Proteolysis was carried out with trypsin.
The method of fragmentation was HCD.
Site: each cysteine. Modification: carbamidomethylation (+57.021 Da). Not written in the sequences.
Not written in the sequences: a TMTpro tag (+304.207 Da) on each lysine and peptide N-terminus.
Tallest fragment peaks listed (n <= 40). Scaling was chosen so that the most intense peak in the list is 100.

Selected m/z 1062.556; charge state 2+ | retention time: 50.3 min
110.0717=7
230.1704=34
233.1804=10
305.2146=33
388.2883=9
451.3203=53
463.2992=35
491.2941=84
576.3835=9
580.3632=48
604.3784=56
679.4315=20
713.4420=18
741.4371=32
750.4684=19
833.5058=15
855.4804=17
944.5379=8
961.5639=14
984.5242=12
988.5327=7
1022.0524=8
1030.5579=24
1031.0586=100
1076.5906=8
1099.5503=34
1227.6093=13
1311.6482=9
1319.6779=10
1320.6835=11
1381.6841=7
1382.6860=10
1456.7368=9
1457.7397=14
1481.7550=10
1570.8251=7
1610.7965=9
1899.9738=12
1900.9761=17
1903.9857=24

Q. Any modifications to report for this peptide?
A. Yes, the peptide carries oxidation on M8.

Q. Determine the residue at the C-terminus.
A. K, that is, lysine.

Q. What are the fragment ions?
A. 451.3203 (y1); 580.3632 (y2); 679.4315 (y3); 750.4684 (y4); 491.2941 (b1); 604.3784 (b2); 741.4371 (b3); 855.4804 (b4); 984.5242 (b5); 1099.5503 (b6); 1227.6093 (b7); 833.5058 (y5-CH4SO); 961.5639 (y6-CH4SO); 1076.5906 (y7-CH4SO); 1319.6779 (y9-CH4SO); 1456.7368 (y10-CH4SO); 1381.6841 (b9-CH4SO); 463.2992 (a1); 576.3835 (a2); 713.4420 (a3); 1030.5579 (precursor-CH4SO++); 110.0717 (imm. H); 305.2146 (tag ion); 1320.6835 (y9-CH4SO isotope); 1382.6860 (b9-CH4SO isotope); 1457.7397 (y10-CH4SO isotope)

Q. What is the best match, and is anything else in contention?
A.
1. WLHNEDQM[+15.9949]AVEK (very strong)

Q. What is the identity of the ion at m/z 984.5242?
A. Peak at m/z 984.5242, assigned b5: the first 5 residues (WLHNE), charge 1+.